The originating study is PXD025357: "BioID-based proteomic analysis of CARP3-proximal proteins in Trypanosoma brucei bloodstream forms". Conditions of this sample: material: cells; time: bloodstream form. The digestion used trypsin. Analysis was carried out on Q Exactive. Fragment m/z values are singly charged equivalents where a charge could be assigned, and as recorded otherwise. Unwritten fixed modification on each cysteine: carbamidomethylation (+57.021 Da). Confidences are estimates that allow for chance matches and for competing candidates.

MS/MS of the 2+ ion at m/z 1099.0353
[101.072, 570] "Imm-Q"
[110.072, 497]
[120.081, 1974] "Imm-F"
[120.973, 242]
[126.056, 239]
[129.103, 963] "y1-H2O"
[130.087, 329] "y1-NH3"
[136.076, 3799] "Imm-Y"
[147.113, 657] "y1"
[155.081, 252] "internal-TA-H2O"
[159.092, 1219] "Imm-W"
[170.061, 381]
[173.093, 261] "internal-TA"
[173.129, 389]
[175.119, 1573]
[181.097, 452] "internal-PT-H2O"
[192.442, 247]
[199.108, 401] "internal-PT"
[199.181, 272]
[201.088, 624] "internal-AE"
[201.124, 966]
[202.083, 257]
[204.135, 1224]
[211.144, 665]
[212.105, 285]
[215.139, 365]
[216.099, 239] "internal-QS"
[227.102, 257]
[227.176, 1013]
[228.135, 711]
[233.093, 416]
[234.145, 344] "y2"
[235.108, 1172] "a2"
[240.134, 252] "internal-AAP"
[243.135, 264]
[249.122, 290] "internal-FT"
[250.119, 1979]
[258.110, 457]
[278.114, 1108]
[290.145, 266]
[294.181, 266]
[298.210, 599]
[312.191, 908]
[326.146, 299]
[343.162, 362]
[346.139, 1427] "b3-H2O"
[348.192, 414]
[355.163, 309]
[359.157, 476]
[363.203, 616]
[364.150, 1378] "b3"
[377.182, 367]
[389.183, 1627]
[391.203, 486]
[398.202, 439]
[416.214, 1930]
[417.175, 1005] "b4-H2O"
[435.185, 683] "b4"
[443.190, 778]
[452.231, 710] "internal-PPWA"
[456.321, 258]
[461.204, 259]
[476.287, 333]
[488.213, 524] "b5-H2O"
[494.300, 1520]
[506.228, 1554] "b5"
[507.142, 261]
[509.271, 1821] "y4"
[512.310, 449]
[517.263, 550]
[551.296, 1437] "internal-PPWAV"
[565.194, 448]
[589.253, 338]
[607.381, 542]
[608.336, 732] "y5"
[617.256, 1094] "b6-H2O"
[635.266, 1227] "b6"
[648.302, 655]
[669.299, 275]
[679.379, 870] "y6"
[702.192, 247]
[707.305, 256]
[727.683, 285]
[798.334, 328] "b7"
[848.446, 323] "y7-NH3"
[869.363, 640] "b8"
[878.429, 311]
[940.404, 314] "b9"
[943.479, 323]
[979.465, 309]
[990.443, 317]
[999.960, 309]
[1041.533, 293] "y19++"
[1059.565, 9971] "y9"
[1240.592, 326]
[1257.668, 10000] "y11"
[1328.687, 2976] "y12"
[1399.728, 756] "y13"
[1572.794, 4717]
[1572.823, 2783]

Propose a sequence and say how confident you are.
1) DFTAAEYAAPTPPWAVFQSK 99%

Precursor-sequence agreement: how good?
Calculated m/z: 1099.0337; error: +1.5 ppm.